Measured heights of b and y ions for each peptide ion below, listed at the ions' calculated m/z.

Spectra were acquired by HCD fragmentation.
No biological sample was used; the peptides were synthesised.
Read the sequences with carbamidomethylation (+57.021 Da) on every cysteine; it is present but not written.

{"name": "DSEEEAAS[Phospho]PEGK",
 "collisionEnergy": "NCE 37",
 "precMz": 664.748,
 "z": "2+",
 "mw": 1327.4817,
 "peak_list": {"147.113": [120, "y1"], "203.066": [320, "b2"], "204.134": [509, "y2"], "332.109": [190, "b3"], "333.177": [100, "y3"], "430.230": [999, "y4"], "461.151": [130, "b4"], "597.228": [100, "y5"], "668.265": [130, "y6"], "739.302": [210, "y7"], "868.345": [90, "y8"]}}

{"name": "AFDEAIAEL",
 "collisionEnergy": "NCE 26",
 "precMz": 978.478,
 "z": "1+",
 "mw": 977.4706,
 "peak_list": {"261.145": [30, "y2"], "332.182": [40, "y3"], "334.140": [150, "b3"], "445.266": [70, "y4"], "463.182": [280, "b4"], "534.219": [999, "b5"], "647.304": [589, "b6"], "718.341": [370, "b7"], "847.383": [260, "b8"]}}

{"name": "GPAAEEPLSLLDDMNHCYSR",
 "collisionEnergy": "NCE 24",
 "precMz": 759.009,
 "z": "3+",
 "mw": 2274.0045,
 "peak_list": {"155.081": [184, "b2"], "226.119": [255, "b3"], "297.156": [184, "b4"], "425.214": [20, "y3"], "426.198": [112, "b5"], "484.197": [20, "y7^2"], "541.711": [31, "y8^2"], "555.241": [153, "b6"], "585.245": [31, "y4"], "599.224": [20, "y9^2"], "655.766": [31, "y10^2"], "712.308": [31, "y11^2"], "722.304": [31, "y5"], "755.824": [82, "y12^2"], "812.366": [31, "y13^2"], "836.347": [31, "y6"], "860.893": [999, "y14^2"], "925.414": [387, "y15^2"], "925.906": [306, "b17^2"], "967.387": [20, "y7"], "989.935": [530, "y16^2"], "1025.454": [367, "y17^2"], "1060.972": [285, "y18^2"], "1082.414": [31, "y8"], "1197.441": [51, "y9"], "1310.525": [41, "y10"], "1510.641": [10, "y12"]}}

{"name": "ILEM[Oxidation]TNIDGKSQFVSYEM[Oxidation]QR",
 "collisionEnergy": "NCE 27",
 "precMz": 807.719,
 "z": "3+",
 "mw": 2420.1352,
 "peak_list": {"175.119": [42, "y1"], "227.175": [425, "b2"], "303.178": [42, "y2"], "356.218": [170, "b3"], "371.663": [21, "y5^2"], "415.179": [64, "y6^2"], "450.213": [64, "y3"], "464.713": [42, "y7^2"], "503.253": [149, "b4"], "538.247": [42, "y8^2"], "579.255": [149, "y4"], "604.301": [64, "b5"], "609.805": [21, "b11^2"], "673.835": [85, "b12^2"], "709.840": [64, "y11^2"], "718.344": [128, "b6"], "738.351": [255, "y12^2"], "742.319": [255, "y5"], "747.369": [106, "b13^2"], "795.865": [425, "y13^2"], "829.351": [999, "y6"], "831.428": [128, "b7"], "852.406": [213, "y14^2"], "909.428": [234, "y15^2"], "928.419": [404, "y7"], "946.455": [85, "b8"], "959.952": [383, "y16^2"], "1003.477": [21, "b9"], "1033.469": [276, "y17^2"], "1075.488": [255, "y8"], "1097.991": [510, "y18^2"], "1154.533": [149, "y19^2"], "1203.546": [42, "y9"], "1290.578": [106, "y10"], "1346.662": [42, "b12"], "1590.722": [21, "y13"]}}

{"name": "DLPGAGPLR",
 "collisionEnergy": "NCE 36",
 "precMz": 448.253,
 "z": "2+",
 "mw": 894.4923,
 "peak_list": {"175.119": [120, "y1"], "229.118": [30, "b2"], "334.198": [210, "y7^2"], "385.256": [50, "y3"], "442.277": [180, "y4"], "513.314": [250, "y5"], "570.336": [999, "y6"], "667.389": [360, "y7"]}}

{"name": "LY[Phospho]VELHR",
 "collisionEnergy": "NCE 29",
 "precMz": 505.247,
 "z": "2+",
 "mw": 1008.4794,
 "peak_list": {"175.119": [470, "y1"], "312.178": [360, "y2"], "327.190": [40, "y5^2"], "357.121": [999, "b2"], "425.262": [340, "y3"], "448.705": [50, "y6^2"], "456.189": [200, "b3"], "554.305": [430, "y4"], "585.232": [130, "b4"], "653.373": [699, "y5"], "698.316": [10, "b5"], "896.403": [120, "y6"]}}